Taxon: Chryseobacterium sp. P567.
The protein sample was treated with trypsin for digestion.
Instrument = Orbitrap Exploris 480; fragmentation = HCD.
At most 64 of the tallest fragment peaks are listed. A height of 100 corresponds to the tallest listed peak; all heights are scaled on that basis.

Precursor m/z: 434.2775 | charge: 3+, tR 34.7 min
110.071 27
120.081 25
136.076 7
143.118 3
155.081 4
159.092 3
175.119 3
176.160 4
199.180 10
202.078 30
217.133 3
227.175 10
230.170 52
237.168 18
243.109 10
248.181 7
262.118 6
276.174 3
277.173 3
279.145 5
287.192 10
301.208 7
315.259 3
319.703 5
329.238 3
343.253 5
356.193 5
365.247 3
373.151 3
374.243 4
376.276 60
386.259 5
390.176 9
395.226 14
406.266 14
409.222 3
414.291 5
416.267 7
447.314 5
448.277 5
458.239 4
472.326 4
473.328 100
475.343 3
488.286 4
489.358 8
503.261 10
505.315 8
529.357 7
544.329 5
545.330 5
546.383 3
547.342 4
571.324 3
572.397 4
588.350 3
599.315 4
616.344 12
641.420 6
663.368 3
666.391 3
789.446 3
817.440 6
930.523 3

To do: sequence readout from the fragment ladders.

The neutral mass of the precursor (m/z 434.2775, 3+) is 1299.811 Da.

Take water plus a proton (19.018) as the start and read the y series from the C-terminus:
y1 376.276: +357.258 = K(+229.16)
y2 473.328: +97.052 = P
y3 572.397: +99.069 = V
Spacing between the final y ion and MH+: 728.42 = an unread stretch

From the N-terminus, the b series, with one proton (1.007) as its origin:
b2 227.175: +226.168 = a gap consistent with L/I + L/I
b3 374.243: +147.068 = F
b4 488.286: +114.043 = N
b5 616.344: +128.058 = Q

The complement of y 572.397 lies 113.08 from b 616.344: L/I

These steps get as far as <226.168>FNQLVPK[TMT6plex], leaving the gaps open. Leu and Ile weigh the same, so both are written L.

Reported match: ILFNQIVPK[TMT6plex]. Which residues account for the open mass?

226.168 = IL (calculated 226.168)
The peptide's calculated mass is 1299.812 Da.

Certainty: 0.99
Labelled peaks: 120.081 = imm(F), 199.180 = a2, 227.175 = b2, 230.170 = cleaved tag, 237.168 = y2²⁺, 243.109 = int(NQ), 262.118 = int(FN), 356.193 = int(NQI), 374.243 = b3, 376.276 = y1, 390.176 = int(FNQ), 473.328 = y2, 488.286 = b4, 503.261 = int(LFNQ), 572.397 = y3, 588.350 = a5, 599.315 = b5-NH3, 616.344 = b5